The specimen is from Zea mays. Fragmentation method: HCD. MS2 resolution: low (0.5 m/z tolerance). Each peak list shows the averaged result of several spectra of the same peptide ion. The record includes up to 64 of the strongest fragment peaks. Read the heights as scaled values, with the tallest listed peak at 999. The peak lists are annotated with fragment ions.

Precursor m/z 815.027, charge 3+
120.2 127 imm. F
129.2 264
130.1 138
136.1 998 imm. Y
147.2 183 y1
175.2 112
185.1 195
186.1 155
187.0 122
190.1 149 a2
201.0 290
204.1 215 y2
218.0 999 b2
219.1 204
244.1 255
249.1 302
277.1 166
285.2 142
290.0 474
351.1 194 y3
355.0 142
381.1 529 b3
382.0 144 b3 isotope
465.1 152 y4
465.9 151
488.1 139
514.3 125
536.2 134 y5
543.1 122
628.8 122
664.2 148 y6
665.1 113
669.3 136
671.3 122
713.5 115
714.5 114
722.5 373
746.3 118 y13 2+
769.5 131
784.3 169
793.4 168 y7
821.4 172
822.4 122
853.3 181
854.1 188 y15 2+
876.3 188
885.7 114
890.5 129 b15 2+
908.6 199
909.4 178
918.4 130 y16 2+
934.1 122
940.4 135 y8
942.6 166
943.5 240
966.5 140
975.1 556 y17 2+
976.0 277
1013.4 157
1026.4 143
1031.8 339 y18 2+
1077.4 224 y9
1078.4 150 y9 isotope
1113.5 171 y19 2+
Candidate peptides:
#1 GC[Carbamidomethyl]YIDQSQSLN[Deamidated]VHM[Oxidation]EQANFGK | more likely than not
#2 GC[Carbamidomethyl]YIDQ[Deamidated]SQSLNVHM[Oxidation]EQANFGK | less likely
#3 GC[Carbamidomethyl]YIDQSQ[Deamidated]SLNVHM[Oxidation]EQANFGK | less likely